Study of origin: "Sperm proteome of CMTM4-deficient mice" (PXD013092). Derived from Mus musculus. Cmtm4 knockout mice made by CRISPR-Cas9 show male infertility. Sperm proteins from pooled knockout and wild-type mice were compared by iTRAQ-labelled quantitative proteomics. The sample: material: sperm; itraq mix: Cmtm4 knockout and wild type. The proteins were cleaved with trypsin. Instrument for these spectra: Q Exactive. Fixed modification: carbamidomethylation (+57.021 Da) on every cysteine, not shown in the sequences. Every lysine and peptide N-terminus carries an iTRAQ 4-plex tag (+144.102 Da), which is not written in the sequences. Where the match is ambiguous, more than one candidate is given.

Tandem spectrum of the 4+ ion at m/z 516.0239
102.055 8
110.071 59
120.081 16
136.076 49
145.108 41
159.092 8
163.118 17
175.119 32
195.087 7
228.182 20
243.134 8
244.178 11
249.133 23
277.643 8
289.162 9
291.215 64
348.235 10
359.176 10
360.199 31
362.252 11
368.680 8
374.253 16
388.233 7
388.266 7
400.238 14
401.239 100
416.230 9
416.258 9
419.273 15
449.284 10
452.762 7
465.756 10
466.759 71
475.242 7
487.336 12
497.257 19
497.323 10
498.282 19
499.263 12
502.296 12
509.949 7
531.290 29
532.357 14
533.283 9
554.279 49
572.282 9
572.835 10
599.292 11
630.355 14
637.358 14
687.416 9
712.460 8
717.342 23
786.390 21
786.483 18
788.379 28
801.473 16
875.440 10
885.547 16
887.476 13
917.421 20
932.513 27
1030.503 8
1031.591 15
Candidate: TKPADMVIEAYGHGQR
Probability: 0.99
Mods: only the fixed ones
Molecular formula: C84[13C]6H145N25[15N]2O26S
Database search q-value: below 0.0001
Source protein: Pyridoxal phosphate homeostasis protein (Plpbp, Q9Z2Y8)
Species: Mus musculus
Order not shown by the fragments: T1-D5, G14-Q15
Peak identities:
y1	175.12
y3	360.20
y4	497.26
y4(2+)	249.13
y5	554.28
y5(2+)	277.64
y6	717.34
y6(2+)	359.18
y7	788.38
y8	917.42
y9	1030.50
b5	801.47
b5(2+)	401.24
b6	932.51
b6(2+)	466.76
b8(2+)	572.84
b9(2+)	637.36
internal-GH	195.09
internal-IE	243.13
Imm-E	102.06
Imm-H	110.07
Imm-Y	136.08
cleaved tag	145.11